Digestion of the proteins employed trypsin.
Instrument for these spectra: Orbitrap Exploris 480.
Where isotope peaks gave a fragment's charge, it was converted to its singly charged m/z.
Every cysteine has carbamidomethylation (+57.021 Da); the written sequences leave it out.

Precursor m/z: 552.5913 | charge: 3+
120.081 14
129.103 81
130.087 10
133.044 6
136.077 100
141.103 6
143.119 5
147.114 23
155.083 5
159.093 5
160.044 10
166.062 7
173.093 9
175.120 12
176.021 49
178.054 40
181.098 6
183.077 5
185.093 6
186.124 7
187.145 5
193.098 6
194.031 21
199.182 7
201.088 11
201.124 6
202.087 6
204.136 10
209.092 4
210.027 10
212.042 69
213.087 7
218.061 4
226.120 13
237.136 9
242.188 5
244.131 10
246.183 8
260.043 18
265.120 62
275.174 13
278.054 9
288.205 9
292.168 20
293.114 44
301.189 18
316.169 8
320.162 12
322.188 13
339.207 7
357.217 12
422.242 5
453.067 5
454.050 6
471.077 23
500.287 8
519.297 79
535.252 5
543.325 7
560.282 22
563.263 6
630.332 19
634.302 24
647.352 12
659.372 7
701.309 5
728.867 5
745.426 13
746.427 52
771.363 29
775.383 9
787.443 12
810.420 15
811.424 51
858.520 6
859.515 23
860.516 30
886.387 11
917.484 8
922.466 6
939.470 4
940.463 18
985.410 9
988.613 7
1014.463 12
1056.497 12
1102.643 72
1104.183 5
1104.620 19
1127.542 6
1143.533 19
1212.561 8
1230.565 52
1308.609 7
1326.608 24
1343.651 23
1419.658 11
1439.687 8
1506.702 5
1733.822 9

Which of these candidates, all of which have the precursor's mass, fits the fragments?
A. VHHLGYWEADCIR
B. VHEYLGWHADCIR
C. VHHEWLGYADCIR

B fits best.

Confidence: 0.90
Peak assignments:
- imm Y, 136.08
- y6, 771.36
- y5, 634.30
- y1, 175.12
- y8, 1014.46
- y11, 1419.66
- y2, 288.21
- b2, 237.14
- y9, 1127.54
- imm C(cam), 133.04
- y4, 563.26
- imm W, 159.09